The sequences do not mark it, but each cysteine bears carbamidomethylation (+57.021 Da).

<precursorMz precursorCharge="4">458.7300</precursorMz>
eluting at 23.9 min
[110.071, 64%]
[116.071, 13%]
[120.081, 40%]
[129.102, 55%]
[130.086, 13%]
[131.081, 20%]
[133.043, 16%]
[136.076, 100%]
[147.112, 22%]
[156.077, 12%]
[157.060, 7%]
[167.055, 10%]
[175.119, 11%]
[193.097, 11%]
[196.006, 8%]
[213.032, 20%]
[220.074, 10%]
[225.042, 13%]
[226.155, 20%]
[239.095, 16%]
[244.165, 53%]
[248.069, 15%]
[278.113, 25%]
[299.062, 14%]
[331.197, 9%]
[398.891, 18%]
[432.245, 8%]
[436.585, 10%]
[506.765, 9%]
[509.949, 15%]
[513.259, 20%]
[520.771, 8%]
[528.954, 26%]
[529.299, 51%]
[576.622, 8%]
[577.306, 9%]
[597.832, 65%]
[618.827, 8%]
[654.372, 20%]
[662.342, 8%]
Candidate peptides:
- SCGGYLHADRGIITSPK: strong, 90%
Chemical formula: C78H126N24O25S
Monoisotopic mass: 1830.9047 Da
Error: -7.5 ppm
Share of listed intensity explained: 70%
Cleavages seen: 9 of 16
From protein: Cubilin (CUBN, O60494)
Location: 2091-2107
Species: Homo sapiens
Neutral mass: 1830.891 Da
Assignments:
110.071  imm H
129.102  y1-H2O
130.086  y1-NH3
133.043  imm C(cam)
136.076  imm Y
147.112  y1
220.074  a2
226.155  y2-H2O
244.165  y2
248.069  b2
278.113  internal-GGY
331.197  y3
398.891  y11³⁺
432.245  y4
436.585  y12³⁺
509.949  y14³⁺
528.954  y15³⁺
529.299  y10²⁺
597.832  y11²⁺
654.372  y12²⁺

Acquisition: Sample from Homo sapiens. Conditions of this sample: material: urine; clinical group: healthy; extract: protein fraction (ultrafiltration retentate, digested); fraction: fraction 7-9; method: LC-MS/MS, Q Exactive. The technique used to fragment the peptides was HCD.